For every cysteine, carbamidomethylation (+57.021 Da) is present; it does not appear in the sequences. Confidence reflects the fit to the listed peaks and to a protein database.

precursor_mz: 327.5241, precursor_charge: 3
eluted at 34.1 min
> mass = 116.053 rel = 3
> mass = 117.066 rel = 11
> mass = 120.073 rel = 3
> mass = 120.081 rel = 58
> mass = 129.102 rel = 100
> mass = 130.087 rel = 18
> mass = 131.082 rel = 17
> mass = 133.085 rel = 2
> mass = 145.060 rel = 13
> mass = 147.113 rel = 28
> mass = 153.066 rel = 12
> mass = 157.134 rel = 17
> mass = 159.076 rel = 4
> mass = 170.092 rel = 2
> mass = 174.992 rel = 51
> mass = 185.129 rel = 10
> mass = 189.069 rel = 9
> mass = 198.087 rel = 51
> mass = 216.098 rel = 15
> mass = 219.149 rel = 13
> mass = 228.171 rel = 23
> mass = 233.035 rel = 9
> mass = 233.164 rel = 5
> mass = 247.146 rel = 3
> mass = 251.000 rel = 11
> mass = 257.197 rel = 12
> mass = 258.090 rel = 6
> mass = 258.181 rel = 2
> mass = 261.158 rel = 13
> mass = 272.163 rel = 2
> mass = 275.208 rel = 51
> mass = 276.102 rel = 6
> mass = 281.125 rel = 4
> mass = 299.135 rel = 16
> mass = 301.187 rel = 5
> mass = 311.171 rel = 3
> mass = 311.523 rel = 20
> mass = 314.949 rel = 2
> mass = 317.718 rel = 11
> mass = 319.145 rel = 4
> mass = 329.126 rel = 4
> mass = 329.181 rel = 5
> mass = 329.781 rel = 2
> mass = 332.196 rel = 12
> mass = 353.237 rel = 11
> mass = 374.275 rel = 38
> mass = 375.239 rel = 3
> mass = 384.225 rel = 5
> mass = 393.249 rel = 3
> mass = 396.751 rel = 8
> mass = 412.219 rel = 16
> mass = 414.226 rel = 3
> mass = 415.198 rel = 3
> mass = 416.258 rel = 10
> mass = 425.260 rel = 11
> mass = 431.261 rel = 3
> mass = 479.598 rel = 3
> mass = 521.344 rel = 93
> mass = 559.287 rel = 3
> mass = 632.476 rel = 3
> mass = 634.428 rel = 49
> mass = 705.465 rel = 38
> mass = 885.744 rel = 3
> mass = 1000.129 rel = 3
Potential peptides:
#1 MGSALFVKK (confidence 99%)
Mass error: -2.0 ppm
Share of listed intensity explained: 80%
Species: Homo sapiens
Observed mass: 979.550 Da
Order not shown by the fragments: none
Fragment matches:
> mass = 116.053 rel = 3 assignment = ?
> mass = 117.066 rel = 11 assignment = int. GS-28
> mass = 120.073 rel = 3 assignment = ?
> mass = 120.081 rel = 58 assignment = immonium F
> mass = 129.102 rel = 100 assignment = y1-18
> mass = 130.087 rel = 18 assignment = y1-17
> mass = 131.082 rel = 17 assignment = int. SA-28
> mass = 133.085 rel = 2 assignment = ?
> mass = 145.060 rel = 13 assignment = int. GS
> mass = 147.113 rel = 28 assignment = y1
> mass = 153.066 rel = 12 assignment = ?
> mass = 157.134 rel = 17 assignment = int. AL-28
> mass = 159.076 rel = 4 assignment = int. SA
> mass = 170.092 rel = 2 assignment = ?
> mass = 174.992 rel = 51 assignment = ?
> mass = 185.129 rel = 10 assignment = int. AL
> mass = 189.069 rel = 9 assignment = b2
> mass = 198.087 rel = 51 assignment = int. GSA-18
> mass = 216.098 rel = 15 assignment = int. GSA
> mass = 219.149 rel = 13 assignment = int. FV-28
> mass = 228.171 rel = 23 assignment = int. VK
> mass = 233.035 rel = 9 assignment = ?
> mass = 233.164 rel = 5 assignment = int. LF-28
> mass = 247.146 rel = 3 assignment = int. FV
> mass = 251.000 rel = 11 assignment = ?
> mass = 257.197 rel = 12 assignment = y2-18
> mass = 258.090 rel = 6 assignment = b3-18
> mass = 258.181 rel = 2 assignment = y2-17
> mass = 261.158 rel = 13 assignment = int. LF
> mass = 272.163 rel = 2 assignment = ?
> mass = 275.208 rel = 51 assignment = y2
> mass = 276.102 rel = 6 assignment = b3
> mass = 281.125 rel = 4 assignment = ?
> mass = 299.135 rel = 16 assignment = ?
> mass = 301.187 rel = 5 assignment = ?
> mass = 311.171 rel = 3 assignment = ?
> mass = 311.523 rel = 20 assignment = ?
> mass = 314.949 rel = 2 assignment = ?
> mass = 317.718 rel = 11 assignment = y5^2
> mass = 319.145 rel = 4 assignment = ?
> mass = 329.126 rel = 4 assignment = b4-18
> mass = 329.181 rel = 5 assignment = int. GSAL
> mass = 329.781 rel = 2 assignment = ?
> mass = 332.196 rel = 12 assignment = int. ALF
> mass = 353.237 rel = 11 assignment = y6^2
> mass = 374.275 rel = 38 assignment = y3
> mass = 375.239 rel = 3 assignment = int. FVK
> mass = 384.225 rel = 5 assignment = ?
> mass = 393.249 rel = 3 assignment = ?
> mass = 396.751 rel = 8 assignment = y7^2
> mass = 412.219 rel = 16 assignment = ?
> mass = 414.226 rel = 3 assignment = ?
> mass = 415.198 rel = 3 assignment = ?
> mass = 416.258 rel = 10 assignment = y8-18^2
> mass = 425.260 rel = 11 assignment = y8^2
> mass = 431.261 rel = 3 assignment = ?
> mass = 479.598 rel = 3 assignment = ?
> mass = 521.344 rel = 93 assignment = y4
> mass = 559.287 rel = 3 assignment = ?
> mass = 632.476 rel = 3 assignment = ?
> mass = 634.428 rel = 49 assignment = y5
> mass = 705.465 rel = 38 assignment = y6
> mass = 885.744 rel = 3 assignment = ?
> mass = 1000.129 rel = 3 assignment = ?

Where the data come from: Sample: Homo sapiens. Cleavage enzyme: trypsin. Ion dissociation was performed by HCD.